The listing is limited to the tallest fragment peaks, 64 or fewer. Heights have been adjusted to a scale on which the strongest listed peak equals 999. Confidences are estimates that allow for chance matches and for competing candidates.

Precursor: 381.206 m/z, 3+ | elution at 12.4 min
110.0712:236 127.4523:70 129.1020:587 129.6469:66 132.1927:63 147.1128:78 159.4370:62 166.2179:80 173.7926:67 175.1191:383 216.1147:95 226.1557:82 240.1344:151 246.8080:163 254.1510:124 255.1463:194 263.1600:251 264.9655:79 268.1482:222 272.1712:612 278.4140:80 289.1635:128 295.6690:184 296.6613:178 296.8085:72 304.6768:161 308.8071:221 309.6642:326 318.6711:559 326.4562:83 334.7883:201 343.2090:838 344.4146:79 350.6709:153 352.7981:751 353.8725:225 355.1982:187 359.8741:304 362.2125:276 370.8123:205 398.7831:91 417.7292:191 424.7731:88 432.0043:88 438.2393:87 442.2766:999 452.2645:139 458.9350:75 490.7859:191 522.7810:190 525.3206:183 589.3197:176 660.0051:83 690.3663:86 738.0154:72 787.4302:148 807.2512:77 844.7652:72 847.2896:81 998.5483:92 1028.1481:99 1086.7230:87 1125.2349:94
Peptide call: PKEPTM(+15.99)VAPR
Posterior probability: 0.99
Modifications: oxidation on M6
Protein: Inverted formin-2 (INF2, Q27J81)
Neutral mass: 1140.596 Da
Order not fixed by the main ion series: none
Interpreted peaks: 175.1191: y_1 | 272.1712: y_2 | 343.2090: y_3 | 442.2766: y_4 | 589.3197: y_5 | 690.3663: y_6 | 522.7810: y_9++ | 226.1557: b_2 | 355.1982: b_3 | 350.6709: b_6++ | 255.1463: y_2-NH3 | 268.1482: b_5-H2O++ | 359.8741: precursor-CH4SO+++

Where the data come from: Organism of origin: Homo sapiens. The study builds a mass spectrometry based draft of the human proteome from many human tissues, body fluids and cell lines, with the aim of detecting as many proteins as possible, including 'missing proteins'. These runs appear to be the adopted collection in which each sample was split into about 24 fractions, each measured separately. The peptides come from proteins digested with trypsin. Fragmentation type: HCD.